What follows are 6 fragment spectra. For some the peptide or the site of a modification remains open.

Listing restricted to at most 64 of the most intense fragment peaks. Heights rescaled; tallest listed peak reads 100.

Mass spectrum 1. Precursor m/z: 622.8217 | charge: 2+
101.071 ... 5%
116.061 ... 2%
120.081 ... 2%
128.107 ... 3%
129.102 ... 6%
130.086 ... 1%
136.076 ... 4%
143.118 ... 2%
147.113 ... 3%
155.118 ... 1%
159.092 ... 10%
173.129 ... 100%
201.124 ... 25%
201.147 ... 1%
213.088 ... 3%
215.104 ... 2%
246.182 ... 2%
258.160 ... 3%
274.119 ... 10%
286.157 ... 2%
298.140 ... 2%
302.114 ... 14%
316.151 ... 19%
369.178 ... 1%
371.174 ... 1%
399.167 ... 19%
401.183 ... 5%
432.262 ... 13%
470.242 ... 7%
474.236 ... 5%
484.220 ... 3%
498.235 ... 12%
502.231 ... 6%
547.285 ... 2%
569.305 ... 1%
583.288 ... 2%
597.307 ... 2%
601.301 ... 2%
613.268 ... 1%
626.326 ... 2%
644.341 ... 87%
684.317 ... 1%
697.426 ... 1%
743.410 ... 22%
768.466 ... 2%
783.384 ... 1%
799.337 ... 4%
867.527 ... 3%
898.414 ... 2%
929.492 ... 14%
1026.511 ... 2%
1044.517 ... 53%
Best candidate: TVDWVPDWVK
Reliability: near certain
Alternatives: n/a
Molecular formula: C60H85N13O16
Intensity explained: 90%
Cleavages seen: 8 of 9
Residues the ladder does not order: T1-V2
What each peak is: 147.113 y1 +K | 246.182 y2 +V | 432.262 y3 +W | 547.285 y4 +D | 644.341 y5 +P | 743.410 y6 +V | 929.492 y7 +W | 1044.517 y8 +D | 201.124 b2 +TV | 316.151 b3 +D | 502.231 b4 +W | 601.301 b5 +V | 129.102 y1-H2O | 130.086 y1-NH3 | 626.326 y5-H2O | 1026.511 y8-H2O | 298.140 b3-H2O | 484.220 b4-H2O | 583.288 b5-H2O | 173.129 a2 | 474.236 a4 | 213.088 internal-PD | 215.104 internal-VD | 258.160 internal-WV-CO | 274.119 internal-DW-CO | 286.157 internal-WV | 302.114 internal-DW | 399.167 internal-PDW | 401.183 internal-VDW | 498.235 internal-DWVP | 159.092 immonium W

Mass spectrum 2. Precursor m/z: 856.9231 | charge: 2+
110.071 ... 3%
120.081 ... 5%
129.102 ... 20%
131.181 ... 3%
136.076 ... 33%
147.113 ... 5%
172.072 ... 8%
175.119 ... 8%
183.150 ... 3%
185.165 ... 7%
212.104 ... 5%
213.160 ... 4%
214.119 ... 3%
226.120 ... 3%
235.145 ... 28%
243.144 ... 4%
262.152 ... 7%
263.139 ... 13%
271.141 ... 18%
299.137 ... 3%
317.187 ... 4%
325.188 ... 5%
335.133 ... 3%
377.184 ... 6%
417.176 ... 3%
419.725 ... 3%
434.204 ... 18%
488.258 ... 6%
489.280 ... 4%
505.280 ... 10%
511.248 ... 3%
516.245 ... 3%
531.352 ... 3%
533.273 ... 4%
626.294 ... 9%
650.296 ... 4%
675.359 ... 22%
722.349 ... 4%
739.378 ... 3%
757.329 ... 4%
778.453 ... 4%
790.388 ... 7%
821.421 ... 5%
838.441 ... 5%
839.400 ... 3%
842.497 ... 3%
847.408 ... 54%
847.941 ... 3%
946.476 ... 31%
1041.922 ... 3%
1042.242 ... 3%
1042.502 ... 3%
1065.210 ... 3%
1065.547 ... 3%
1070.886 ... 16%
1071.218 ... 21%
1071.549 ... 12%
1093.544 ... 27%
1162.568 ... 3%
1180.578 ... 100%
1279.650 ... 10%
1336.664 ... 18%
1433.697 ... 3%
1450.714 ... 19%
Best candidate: YVNGVSFVGDWNISR
Reliability: near certain
Alternatives: n/a
Molecular formula: C78H113N21O23
Intensity explained: 70%
Cleavages seen: 12 of 14
Residues the ladder does not order: Y1-V2, N12-I13
What each peak is: 175.119 y1 +R | 262.152 y2 +S | 489.280 y4 +NI | 675.359 y5 +W | 790.388 y6 +D | 847.408 y7 +G | 946.476 y8 +V | 1093.544 y9 +F | 1180.578 y10 +S | 1279.650 y11 +V | 1336.664 y12 +G | 1450.714 y13 +N | 263.139 b2 +YV | 377.184 b3 +N | 434.204 b4 +G | 533.273 b5 +V | 1162.568 y10-H2O | 417.176 b4-NH3 | 516.245 b5-NH3 | 1433.697 b13-H2O | 235.145 a2 | 505.280 a5 | 172.072 internal-NG | 214.119 internal-VN | 271.141 internal-VNG | 120.081 immonium F | 136.076 immonium Y

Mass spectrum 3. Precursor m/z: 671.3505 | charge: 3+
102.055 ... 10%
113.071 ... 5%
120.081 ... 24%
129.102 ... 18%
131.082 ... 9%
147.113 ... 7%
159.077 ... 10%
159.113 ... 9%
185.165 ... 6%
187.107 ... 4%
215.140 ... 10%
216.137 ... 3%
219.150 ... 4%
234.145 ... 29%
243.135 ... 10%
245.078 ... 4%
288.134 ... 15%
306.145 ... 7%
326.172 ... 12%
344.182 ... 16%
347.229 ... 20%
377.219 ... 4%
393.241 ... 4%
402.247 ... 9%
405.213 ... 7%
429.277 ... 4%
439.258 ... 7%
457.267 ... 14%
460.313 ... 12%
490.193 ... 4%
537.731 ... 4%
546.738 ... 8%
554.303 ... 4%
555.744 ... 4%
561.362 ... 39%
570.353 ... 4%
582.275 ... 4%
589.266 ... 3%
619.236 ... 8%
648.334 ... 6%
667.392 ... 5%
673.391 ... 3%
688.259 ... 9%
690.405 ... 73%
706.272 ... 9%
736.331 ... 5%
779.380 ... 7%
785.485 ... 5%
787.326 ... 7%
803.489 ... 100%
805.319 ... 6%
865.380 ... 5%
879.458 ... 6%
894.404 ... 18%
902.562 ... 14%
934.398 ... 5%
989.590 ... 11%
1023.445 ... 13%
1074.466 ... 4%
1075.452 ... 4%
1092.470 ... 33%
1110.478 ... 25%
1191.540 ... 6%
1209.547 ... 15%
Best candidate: GTFVKDMDESVIETLISK
Reliability: toss-up
Alternatives: GTFVKDMDESVIETLLSK (toss-up)
The I/L forms fit the peaks equally well.
What each peak is for the leading candidate: 147.113 y1 +K | 234.145 y2 +S | 347.229 y3 +I | 460.313 y4 +L | 561.362 y5 +T | 690.405 y6 +E | 803.489 y7 +I | 402.247 y7++ | 902.562 y8 +V | 989.590 y9 +S | 159.077 b2 +GT | 306.145 b3 +F | 405.213 b4 +V | 648.334 b6 +KD | 779.380 b7 +M | 894.404 b8 +D | 1023.445 b9 +E | 1110.478 b10 +S | 555.744 b10++ | 1209.547 b11 +V | 129.102 y1-H2O | 216.137 y2-H2O | 785.485 y7-H2O | 393.241 y7-H2O++ | 288.134 b3-H2O | 1092.470 b10-H2O | 546.738 b10-H2O++ | 1191.540 b11-H2O | 131.082 a2 | 377.219 a4 | 159.113 internal-SV-CO | 187.107 internal-SV | 215.140 internal-TL | 243.135 internal-IE | 245.078 internal-DE | 326.172 internal-IET-H2O | 344.182 internal-IET | 457.267 internal-IETL | 102.055 immonium E | 120.081 immonium F

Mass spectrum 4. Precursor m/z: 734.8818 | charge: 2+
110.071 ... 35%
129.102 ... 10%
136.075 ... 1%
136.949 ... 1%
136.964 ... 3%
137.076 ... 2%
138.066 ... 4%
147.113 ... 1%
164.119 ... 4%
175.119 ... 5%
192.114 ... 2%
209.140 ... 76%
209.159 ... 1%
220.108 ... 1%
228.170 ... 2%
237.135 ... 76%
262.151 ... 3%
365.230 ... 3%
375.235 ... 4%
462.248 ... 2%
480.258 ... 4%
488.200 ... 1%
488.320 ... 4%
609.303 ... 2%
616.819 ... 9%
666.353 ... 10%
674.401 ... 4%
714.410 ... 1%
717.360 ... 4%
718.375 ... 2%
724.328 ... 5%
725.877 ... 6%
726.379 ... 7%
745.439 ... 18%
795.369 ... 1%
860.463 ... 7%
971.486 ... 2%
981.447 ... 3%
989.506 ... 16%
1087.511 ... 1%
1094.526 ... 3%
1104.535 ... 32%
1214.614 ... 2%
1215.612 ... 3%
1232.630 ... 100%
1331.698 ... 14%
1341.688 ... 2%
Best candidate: HVKDEDAWILSR
Reliability: near certain
Alternatives: n/a
Molecular formula: C65H101N19O20
Intensity explained: 92%
Cleavages seen: 11 of 11
Residues the ladder does not order: none
What each peak is: 175.119 y1 +R | 262.151 y2 +S | 375.235 y3 +L | 488.320 y4 +I | 674.401 y5 +W | 745.439 y6 +A | 860.463 y7 +D | 989.506 y8 +E | 1104.535 y9 +D | 1232.630 y10 +K | 616.819 y10++ | 1331.698 y11 +V | 666.353 y11++ | 237.135 b2 +HV | 365.230 b3 +K | 480.258 b4 +D | 609.303 b5 +E | 724.328 b6 +D | 795.369 b7 +A | 981.447 b8 +W | 1094.526 b9 +I | 1087.511 y9-NH3 | 1214.614 y10-H2O | 1215.612 y10-NH3 | 462.248 b4-H2O | 209.140 a2 | 725.877 p-H2O++ | 228.170 internal-VK | 488.200 internal-KDED | 110.071 immonium H | 726.379 p-H2O++ 13C

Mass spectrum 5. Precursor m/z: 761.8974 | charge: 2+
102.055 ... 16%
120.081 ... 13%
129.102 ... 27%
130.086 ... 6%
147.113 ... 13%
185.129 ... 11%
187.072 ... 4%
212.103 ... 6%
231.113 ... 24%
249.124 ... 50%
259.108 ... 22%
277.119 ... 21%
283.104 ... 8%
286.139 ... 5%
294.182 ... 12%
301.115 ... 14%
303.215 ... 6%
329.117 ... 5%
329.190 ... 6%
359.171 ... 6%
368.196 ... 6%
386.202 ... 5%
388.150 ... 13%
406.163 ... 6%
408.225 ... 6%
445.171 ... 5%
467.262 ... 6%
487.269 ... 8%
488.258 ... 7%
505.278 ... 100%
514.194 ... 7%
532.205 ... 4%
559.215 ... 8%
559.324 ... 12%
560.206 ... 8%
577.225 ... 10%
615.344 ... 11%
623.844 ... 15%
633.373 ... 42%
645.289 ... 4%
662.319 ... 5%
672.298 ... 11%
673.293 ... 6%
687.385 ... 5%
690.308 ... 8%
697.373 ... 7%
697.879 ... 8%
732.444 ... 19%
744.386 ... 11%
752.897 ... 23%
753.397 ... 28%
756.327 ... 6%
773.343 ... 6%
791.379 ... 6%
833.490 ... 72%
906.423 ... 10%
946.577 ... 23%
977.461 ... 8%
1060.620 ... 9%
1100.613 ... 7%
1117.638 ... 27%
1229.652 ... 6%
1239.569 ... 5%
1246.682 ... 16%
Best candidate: EFEGNITVKPNFK
Reliability: near certain
Alternatives: n/a
Molecular formula: C70H107N17O21
Intensity explained: 81%
Cleavages seen: 12 of 12
Residues the ladder does not order: none
What each peak is: 147.113 y1 +K | 294.182 y2 +F | 408.225 y3 +N | 505.278 y4 +P | 633.373 y5 +K | 732.444 y6 +V | 833.490 y7 +T | 946.577 y8 +I | 1060.620 y9 +N | 1117.638 y10 +G | 559.324 y10++ | 1246.682 y11 +E | 623.844 y11++ | 697.373 y12++ +F | 277.119 b2 +EF | 406.163 b3 +E | 577.225 b5 +GN | 690.308 b6 +I | 129.102 y1-H2O | 130.086 y1-NH3 | 487.269 y4-H2O | 1100.613 y10-NH3 | 1229.652 y11-NH3 | 259.108 b2-H2O | 388.150 b3-H2O | 445.171 b4-H2O | 559.215 b5-H2O | 672.298 b6-H2O | 773.343 b7-H2O | 102.055 a1 | 249.124 a2 | 662.319 a6 | 752.897 p-H2O++ | 187.072 internal-EG | 212.103 internal-PN | 283.104 internal-EGN-H2O | 301.115 internal-EGN | 359.171 internal-PNF | 386.202 internal-GNIT | 120.081 immonium F | 697.879 y12++ 13C | 753.397 p-H2O++ 13C

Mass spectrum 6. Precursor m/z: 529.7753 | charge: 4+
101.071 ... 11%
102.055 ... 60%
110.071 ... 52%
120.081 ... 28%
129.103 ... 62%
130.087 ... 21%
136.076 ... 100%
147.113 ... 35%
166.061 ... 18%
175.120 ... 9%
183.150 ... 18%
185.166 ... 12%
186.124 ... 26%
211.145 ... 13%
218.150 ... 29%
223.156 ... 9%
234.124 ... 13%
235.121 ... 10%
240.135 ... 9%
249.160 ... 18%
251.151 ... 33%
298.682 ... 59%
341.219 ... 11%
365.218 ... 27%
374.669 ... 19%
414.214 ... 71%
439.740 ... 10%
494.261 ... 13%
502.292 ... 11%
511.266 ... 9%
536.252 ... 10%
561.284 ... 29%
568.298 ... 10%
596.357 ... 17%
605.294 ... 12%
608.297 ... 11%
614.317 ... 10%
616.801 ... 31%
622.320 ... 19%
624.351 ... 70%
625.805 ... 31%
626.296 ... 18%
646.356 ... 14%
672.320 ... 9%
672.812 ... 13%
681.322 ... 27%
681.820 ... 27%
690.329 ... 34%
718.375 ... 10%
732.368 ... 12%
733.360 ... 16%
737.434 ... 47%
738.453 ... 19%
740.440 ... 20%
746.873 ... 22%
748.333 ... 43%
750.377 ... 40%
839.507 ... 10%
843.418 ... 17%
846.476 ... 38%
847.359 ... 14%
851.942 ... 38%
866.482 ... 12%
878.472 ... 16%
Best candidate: YIHPLLEENEKQQEFAK
Reliability: near certain
Alternatives: n/a
Molecular formula: C96H146N24O30
Intensity explained: 72%
Cleavages seen: 13 of 16
Residues the ladder does not order: Y1-H3, N9-E10
What each peak is: 147.113 y1 +K | 218.150 y2 +A | 365.218 y3 +F | 494.261 y4 +E | 622.320 y5 +Q | 750.377 y6 +Q | 878.472 y7 +K | 439.740 y7++ | 561.284 y9++ +NE | 625.805 y10++ +E | 690.329 y11++ +E | 746.873 y12++ +L | 851.942 y14++ +PL | 568.298 y14+++ | 414.214 b3 +YIH | 511.266 b4 +P | 624.351 b5 +L | 737.434 b6 +L | 866.482 b7 +E | 129.103 y1-H2O | 130.087 y1-NH3 | 605.294 y5-NH3 | 732.368 y6-H2O | 616.801 y10-H2O++ | 681.322 y11-H2O++ | 681.820 y11-NH3++ | 843.418 y14-NH3++ | 249.160 a2 | 596.357 a5 | 183.150 internal-PL-CO | 211.145 internal-PL | 223.156 internal-IH-CO | 235.121 internal-HP | 251.151 internal-IH | 101.071 immonium Q | 102.055 immonium E | 110.071 immonium H | 120.081 immonium F | 136.076 immonium Y

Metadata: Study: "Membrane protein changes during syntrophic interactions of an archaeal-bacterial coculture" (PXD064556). Species in the dataset: Nitratidesulfovibrio vulgaris str. Hildenborough and Methanococcus maripaludis S2. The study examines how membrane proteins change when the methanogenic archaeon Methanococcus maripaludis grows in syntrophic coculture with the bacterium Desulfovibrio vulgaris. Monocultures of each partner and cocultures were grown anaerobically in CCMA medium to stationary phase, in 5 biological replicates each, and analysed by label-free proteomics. Recorded for this sample: treatment: monoculture; material: whole cells; medium: CCMA medium, anaerobic, 37 °C; time: stationary phase. Proteins were proteolysed with trypsin. The fragmentation method was HCD, and the measurements were made on Orbitrap Exploris 480.